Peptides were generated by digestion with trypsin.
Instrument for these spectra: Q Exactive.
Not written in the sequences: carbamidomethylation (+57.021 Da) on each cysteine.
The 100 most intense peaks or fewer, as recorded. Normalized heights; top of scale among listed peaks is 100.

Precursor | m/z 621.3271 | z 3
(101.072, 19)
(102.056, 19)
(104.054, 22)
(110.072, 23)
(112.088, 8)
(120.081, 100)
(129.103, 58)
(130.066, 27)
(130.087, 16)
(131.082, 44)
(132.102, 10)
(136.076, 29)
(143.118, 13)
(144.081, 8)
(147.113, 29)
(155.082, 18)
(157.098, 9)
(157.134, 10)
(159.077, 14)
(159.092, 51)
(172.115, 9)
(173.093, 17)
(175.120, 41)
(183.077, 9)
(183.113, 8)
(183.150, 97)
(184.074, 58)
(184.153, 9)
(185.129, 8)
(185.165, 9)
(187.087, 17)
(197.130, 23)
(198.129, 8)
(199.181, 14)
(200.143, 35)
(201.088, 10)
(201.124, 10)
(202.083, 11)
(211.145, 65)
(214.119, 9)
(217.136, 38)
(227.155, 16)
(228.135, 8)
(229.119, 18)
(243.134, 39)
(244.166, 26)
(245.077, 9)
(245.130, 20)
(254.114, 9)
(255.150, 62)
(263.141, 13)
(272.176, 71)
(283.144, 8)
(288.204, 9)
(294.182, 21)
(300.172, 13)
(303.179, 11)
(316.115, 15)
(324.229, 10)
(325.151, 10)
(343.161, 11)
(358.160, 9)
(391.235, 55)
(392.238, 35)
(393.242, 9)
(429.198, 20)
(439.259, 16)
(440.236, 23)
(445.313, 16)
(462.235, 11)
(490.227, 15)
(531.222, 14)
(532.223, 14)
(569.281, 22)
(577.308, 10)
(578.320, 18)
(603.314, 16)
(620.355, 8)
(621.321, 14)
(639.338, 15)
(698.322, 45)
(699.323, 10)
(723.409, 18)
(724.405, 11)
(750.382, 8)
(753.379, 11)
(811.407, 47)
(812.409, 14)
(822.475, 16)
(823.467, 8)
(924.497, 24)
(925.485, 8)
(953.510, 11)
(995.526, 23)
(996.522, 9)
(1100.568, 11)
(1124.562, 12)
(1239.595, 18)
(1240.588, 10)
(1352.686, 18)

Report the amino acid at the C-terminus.
Arginine, written R.

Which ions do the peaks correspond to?
272.176: a2; 159.092: imm. W; 811.407: y6; 698.322: y5; 175.120: y1; 924.497: y7; 440.236: y3; 110.072: imm. H; 995.526: y8; 569.281: y4; 429.198: IDEA internal; 101.072: imm. Q; 102.056: imm. E; 1239.595: y10; 1352.686: y11; 439.259: PIID internal; 316.115: DEA internal; 639.338: PIIDEA internal; 812.409: y6 13C; 300.172: b2; 1124.562: y9; 303.179: y2; 1240.588: y10 13C; 699.323: y5 13C; 324.229: LPI internal; 358.160: IDE internal; 996.522: y8 13C; 112.088: imm. R-NH3

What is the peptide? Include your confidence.
WLPIIDEALIEEHQR (very likely)

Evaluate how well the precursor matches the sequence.
From the calculated m/z, 621.3317, an error of -7.5 ppm follows.

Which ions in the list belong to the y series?
y1, y2, y3, y4, y5, y6, y7, y8, y9, y10 and y11.

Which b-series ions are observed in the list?
b2.